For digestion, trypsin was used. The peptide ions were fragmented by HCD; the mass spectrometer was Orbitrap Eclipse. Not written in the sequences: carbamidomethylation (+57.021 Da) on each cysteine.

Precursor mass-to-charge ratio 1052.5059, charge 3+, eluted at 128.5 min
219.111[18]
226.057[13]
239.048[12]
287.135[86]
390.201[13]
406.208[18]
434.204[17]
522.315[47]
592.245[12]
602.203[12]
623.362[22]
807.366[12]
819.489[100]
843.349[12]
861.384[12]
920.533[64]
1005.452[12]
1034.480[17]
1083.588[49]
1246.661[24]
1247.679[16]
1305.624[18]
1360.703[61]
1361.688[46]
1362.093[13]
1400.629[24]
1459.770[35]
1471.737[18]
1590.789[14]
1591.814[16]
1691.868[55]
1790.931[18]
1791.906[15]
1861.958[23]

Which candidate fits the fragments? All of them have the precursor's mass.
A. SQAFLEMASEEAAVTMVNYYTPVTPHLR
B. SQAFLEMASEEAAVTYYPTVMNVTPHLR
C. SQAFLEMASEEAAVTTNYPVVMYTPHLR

Option A, SQAFLEMASEEAAVTMVNYYTPVTPHLR. b and y ions matched: 14 for A, 10 for B and 10 for C.

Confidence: 99%
Fragment annotation: 522.315 [y4]; 623.362 [y5]; 819.489 [y7]; 920.533 [y8]; 1083.588 [y9]; 1246.661 [y10]; 1360.703 [y11]; 1459.770 [y12]; 1691.868 [y14]; 1790.931 [y15]; 1861.958 [y16]; 287.135 [b3]; 434.204 [b4]; 807.366 [b7]; 861.384 [b8-NH3]; 406.208 [a4]; 219.111 [internal AF]; 390.201 [internal FLE]